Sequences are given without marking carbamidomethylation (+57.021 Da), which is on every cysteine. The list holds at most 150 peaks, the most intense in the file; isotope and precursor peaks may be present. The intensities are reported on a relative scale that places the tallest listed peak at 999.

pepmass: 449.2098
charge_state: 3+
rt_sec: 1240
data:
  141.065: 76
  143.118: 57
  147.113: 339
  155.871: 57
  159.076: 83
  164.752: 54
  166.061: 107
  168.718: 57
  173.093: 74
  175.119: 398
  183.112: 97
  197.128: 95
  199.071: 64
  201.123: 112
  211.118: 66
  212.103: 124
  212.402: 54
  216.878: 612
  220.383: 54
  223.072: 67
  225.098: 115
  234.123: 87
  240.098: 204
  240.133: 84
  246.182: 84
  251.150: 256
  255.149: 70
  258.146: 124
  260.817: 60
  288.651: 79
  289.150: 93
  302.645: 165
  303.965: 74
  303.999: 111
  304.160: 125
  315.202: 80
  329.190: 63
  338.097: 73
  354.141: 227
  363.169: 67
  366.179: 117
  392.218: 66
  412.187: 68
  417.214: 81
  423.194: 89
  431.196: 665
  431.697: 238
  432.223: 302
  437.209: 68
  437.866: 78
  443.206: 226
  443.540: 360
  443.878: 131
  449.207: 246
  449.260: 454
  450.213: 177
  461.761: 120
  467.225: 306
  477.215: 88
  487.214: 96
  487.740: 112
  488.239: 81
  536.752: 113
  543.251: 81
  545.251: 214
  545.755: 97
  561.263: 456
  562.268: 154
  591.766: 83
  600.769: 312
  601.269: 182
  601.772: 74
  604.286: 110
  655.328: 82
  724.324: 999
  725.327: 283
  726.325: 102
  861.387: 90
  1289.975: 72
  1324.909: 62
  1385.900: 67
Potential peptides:
1) QQDLHYEQER | 99%
Molecular formula: C56H84N18O21
Monoisotopic mass: 1344.6058 Da
Precursor error: +1.3 ppm
Bond coverage: 8 of 9
Protein match: Scaffold attachment factor B1 (A0AAA9TEU1)
Location: 680-689
Organism: Bos taurus
Interpreted peaks:
175.119	y1
240.098	b2-NH3
251.150	internal-LH
302.645	b5-H2O 2+
304.160	y2
354.141	b3-H2O
366.179	internal-DLH
431.196	y6 2+
431.697	y6 2+ iso1
432.223	y3
443.206	prec-H2O 3+
443.540	prec-NH3 3+
443.878	prec-NH3 3+ iso1
449.207	prec 3+
467.225	b4-H2O
487.740	y7 2+
488.239	y7 2+ iso1
543.251	y4-H2O
545.251	y8 2+
545.755	y8 2+ iso1
561.263	y4
562.268	y4 iso1
600.769	y9-NH3 2+
601.269	y9-NH3 2+ iso1
601.772	y9-NH3 2+ iso2
604.286	b5-H2O
724.324	y5
725.327	y5 iso1
726.325	y5 iso2
861.387	y6

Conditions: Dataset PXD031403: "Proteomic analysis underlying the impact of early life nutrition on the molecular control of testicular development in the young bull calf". The material is from Bos taurus. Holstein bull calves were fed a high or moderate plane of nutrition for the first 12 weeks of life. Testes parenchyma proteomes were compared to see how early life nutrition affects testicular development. Recorded for this sample: material: testes parenchyma. enzyme=trypsin. Precursors were fragmented using HCD; instrument: Q Exactive.